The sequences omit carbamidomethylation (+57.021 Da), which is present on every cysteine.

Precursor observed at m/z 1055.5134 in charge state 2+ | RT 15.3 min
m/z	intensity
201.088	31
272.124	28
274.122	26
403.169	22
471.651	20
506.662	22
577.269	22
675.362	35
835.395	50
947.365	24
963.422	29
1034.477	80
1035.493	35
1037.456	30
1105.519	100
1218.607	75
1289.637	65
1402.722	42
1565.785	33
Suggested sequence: AEAMAAYLALAAQCPGFGAAR
Probability: 99%
Calculated monoisotopic mass: 2109.0136 Da; Mass error: -0.6 ppm; Backbone bonds with an ion: 11 of 20; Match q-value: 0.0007
Fragment ions: 201.088 is b2; 272.124 is b3; 274.122 is int. AMA; 403.169 is b4; 675.362 is y7; 835.395 is y8; 1034.477 is y10; 1105.519 is y11; 1218.607 is y12; 1289.637 is y13; 1402.722 is y14; 1565.785 is y15

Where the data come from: Proteins were cut into peptides with trypsin. Mass spectrometer: Orbitrap Fusion Lumos.